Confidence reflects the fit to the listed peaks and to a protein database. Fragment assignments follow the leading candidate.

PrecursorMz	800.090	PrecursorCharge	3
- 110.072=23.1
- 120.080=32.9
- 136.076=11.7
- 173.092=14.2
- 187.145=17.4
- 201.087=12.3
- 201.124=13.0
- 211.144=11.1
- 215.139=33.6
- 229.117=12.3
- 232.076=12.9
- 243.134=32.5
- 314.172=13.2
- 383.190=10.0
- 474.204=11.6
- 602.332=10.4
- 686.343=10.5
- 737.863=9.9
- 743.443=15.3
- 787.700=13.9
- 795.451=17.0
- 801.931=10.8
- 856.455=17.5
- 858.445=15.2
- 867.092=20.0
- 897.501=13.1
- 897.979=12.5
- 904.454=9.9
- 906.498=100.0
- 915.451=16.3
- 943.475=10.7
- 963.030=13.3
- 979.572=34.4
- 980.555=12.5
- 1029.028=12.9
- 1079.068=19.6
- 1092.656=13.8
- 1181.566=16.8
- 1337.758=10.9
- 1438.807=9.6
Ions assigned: 110.072 (H immonium); 136.076 (Y immonium); 173.092 (int(EA-CO)); 201.087 (int(EA)); 211.144 (int(LP)); 215.139 (a2); 232.076 (int(AC[Carbamidomethyl])); 243.134 (b2); 314.172 (b3); 474.204 (b4); 795.451 (y6); 897.501 (y15-H2O++); 897.979 (y15-NH3++); 906.498 (y15++); 979.572 (y8); 1092.656 (y9)
Leading candidate: IEAC[Carbamidomethyl]LPLYTNMIALHQLLER
How sure: 90%
Formula: C107H176N28O30S2; Explained intensity: 52%; Protein's organism: Homo sapiens; Observed mass: 2397.248 Da; Order not fixed by the main ion series: I1-E2, P6-M11, A13-L14, H15-R20

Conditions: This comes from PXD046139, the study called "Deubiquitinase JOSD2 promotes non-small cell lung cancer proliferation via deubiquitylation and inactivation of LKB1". The sample originates from Homo sapiens. The sample: material: cell lysate affinity pull-down. Protein cleavage by trypsin. Run on Q Exactive Plus, fragmented with HCD.